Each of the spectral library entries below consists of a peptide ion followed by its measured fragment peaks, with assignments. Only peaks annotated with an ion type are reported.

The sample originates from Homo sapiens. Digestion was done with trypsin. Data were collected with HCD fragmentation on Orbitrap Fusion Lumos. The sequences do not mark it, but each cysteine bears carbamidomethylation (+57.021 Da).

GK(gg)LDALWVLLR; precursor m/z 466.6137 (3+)
[159.0912] 671 "immonium W"
[175.1189] 177 "y1+"
[288.2000] 214 "y2+"
[401.2867] 610 "y3+"
[500.3584] 999 "y4+"
[599.3209] 235 "b5+"
[686.4341] 750 "y5+"
[712.3956] 381 "b6+"
Match confidence: 0.99

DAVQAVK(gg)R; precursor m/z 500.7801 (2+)
[175.1190] 229 "y1+"
[187.0706] 559 "b2+"
[286.1413] 247 "b3+"
[587.3634] 999 "y4+"
[715.4230] 982 "y5+"
[814.4822] 451 "y6+"
Match confidence: 0.99